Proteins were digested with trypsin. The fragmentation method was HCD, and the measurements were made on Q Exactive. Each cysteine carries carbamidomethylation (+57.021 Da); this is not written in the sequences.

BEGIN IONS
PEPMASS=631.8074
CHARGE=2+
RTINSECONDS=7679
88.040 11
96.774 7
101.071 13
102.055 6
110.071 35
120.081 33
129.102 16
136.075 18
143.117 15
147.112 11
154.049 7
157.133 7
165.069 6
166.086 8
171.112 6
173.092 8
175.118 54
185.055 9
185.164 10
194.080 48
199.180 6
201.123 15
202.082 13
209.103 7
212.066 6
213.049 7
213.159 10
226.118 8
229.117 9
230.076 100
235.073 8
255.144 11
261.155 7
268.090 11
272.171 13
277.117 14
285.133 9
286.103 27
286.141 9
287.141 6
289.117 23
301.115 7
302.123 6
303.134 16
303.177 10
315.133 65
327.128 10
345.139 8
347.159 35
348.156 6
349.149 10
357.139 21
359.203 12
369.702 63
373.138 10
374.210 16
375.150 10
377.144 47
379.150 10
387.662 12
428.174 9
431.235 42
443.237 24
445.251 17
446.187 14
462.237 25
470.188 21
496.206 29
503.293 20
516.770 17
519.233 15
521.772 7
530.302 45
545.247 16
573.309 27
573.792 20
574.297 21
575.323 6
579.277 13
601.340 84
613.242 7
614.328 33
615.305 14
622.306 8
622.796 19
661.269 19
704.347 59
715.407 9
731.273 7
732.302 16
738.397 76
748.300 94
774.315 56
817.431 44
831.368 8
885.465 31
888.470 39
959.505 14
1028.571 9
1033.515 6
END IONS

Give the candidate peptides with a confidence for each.
1. DSTAALMQAAQR (confidence 99%)

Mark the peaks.
a1 88.040
imm(Q) 101.071
y1 175.118
b2-H2O 185.055
b3-H2O 286.103
y2 303.177
b4-H2O 357.139
y3 374.210
b4 375.150
b5-H2O 428.174
y4 445.251
b5 446.187
y10-H2O++ 521.772
y5 573.309
y11++ 574.297
y6 704.347
y7 817.431
y8 888.470
y9 959.505
Probable co-eluting peptide: DNFFHAVGAQR, charge 2, m/z 631.31; its peaks: b2 230.076, b3 377.144, y4 431.235, y5 530.302, y6 601.340, b5 661.269, y7 738.397, y8 885.465